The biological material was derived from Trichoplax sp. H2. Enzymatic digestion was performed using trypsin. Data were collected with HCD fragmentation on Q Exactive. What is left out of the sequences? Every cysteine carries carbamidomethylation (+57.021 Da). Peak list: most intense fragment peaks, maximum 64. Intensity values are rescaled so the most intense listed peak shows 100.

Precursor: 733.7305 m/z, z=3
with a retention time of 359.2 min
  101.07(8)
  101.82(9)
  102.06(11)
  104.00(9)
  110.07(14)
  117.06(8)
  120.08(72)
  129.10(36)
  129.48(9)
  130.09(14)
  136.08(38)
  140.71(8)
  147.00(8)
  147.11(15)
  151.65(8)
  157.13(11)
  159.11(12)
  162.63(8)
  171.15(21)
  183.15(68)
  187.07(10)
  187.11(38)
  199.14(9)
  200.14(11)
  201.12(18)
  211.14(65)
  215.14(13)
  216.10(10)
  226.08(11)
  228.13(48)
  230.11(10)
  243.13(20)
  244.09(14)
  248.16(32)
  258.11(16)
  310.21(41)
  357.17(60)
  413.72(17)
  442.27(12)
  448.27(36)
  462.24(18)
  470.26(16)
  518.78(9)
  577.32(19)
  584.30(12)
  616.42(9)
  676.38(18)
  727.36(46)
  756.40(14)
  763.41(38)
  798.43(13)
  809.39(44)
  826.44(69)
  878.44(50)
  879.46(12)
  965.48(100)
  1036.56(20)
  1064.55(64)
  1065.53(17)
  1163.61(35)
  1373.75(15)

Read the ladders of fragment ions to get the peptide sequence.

The precursor is at m/z 733.7305, its charge is 3+, and its neutral mass is 2198.170 Da.

y series, C-terminal residue first, counted from water plus a proton (19.018):
y1 147.11: +128.09 = K
y2 248.16: +101.05 = T
y4 448.27: +200.11 = possibly L/I + S, or T + V (order not shown)
y5 577.32: +129.05 = E
y6 676.38: +99.06 = V
y7 763.41: +87.03 = S
y8 878.44: +115.03 = D
y9 965.48: +87.04 = S
y10 1064.55: +99.07 = V
y11 1163.61: +99.06 = V
y13 1373.75: +210.14 = possibly L/I + P (order not shown)
Taking the last y ion from MH+ leaves 825.43 = a gap (residues unknown)

b series, read from the N-terminus, beginning at a proton (1.007):
b2 243.13: +242.12 = possibly E + L/I, or K + N (order not shown)
b3 357.17: +114.04 = N
b4 470.26: +113.09 = L/I
b6 727.36: +257.10 = possibly A + W, or C(+57.02) + P, or E + Q (order not shown)
b7 826.44: +99.08 = V
b9 1036.56: +210.12 = possibly L/I + P (order not shown)

Result: <242.12>NL<257.10>V<210.12>VVSDSVE<200.11>TK, incomplete where a mass is shown. Mass does not tell L from I, so L stands for either.

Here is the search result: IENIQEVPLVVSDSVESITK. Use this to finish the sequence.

The gap of 242.12 is IE, calculated 242.127.
The gap of 257.10 is QE, calculated 257.101.
The gap of 210.12 is PL, calculated 210.137.
The gap of 200.11 is SI, calculated 200.116.
Peptide mass: 2198.168 Da (calculated).

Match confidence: 0.99
Peak identities: Q immonium at 101.07; E immonium at 102.06; y1-H2O at 129.10; y1-NH3 at 130.09; y1 at 147.11; int VS-CO at 159.11; int VV-CO at 171.15; int PL-CO at 183.15; int VS at 187.11; int VV at 199.14; int NI-CO at 200.14; int SI at 201.12; int PL at 211.14; a2 at 215.14; int EN-CO at 216.10; int EN-H2O at 226.08; int NI at 228.13; int QE-CO at 230.11; b2 at 243.13; int EN at 244.09; y2 at 248.16; int QE at 258.11; int VPL at 310.21; b3 at 357.17; a4 at 442.27; y4 at 448.27; b4 at 470.26; y5 at 577.32; y6 at 676.38; b6 at 727.36; y7 at 763.41; a7 at 798.43; b7-NH3 at 809.39; b7 at 826.44; y8 at 878.44; y9 at 965.48; b9 at 1036.56; y10 at 1064.55; y11 at 1163.61; y13 at 1373.75